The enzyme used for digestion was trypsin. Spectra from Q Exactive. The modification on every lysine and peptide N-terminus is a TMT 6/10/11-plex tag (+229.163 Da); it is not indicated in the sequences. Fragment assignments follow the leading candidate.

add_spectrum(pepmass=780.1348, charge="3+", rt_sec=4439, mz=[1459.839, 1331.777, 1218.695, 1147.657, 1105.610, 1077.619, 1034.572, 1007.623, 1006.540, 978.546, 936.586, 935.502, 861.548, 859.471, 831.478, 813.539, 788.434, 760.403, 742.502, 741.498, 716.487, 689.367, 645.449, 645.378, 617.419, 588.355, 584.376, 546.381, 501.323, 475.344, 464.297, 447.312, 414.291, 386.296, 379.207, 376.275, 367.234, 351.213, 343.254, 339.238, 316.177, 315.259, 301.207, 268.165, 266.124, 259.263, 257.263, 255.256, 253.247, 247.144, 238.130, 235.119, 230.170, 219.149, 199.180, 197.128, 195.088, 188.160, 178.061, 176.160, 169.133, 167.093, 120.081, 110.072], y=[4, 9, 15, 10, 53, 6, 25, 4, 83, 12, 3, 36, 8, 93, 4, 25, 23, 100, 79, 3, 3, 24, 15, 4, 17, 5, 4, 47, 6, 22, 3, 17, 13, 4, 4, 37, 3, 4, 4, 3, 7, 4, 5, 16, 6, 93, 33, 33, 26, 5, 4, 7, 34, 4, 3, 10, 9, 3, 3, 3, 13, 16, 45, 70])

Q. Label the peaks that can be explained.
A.
y2 +KA 447.312
y3 +V 546.381
y4 +A 617.419
y5 +V 716.487
y6 +P 813.539
y8 +GH 1007.623
b1 +L 343.254
b5 689.367
b6 +V 788.434
b7 +F 935.502
b8 +V 1034.572
b9 +I 1147.657
b11 +LA 1331.777
a1 315.259
int AGH 266.124
int PVA 268.165
int PVAV 367.234
int LAGH 379.207
Imm-H 110.072
Imm-F 120.081
tag ion 230.170

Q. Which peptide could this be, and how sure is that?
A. LSSGDVFVILAGHPVAVKA
Confidence: 0.99

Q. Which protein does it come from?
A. Cupin type-1 domain-containing protein (KIW84_055578, A0A9D4WW22, Pisum sativum), residues 359 to 377.

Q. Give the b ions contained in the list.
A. b1, b5, b6, b7, b8, b9 and b11.

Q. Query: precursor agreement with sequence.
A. Taking 780.1348 as the calculated m/z, the error equals 0.0 ppm.

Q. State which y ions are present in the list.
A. y2, y3, y4, y5, y6 and y8.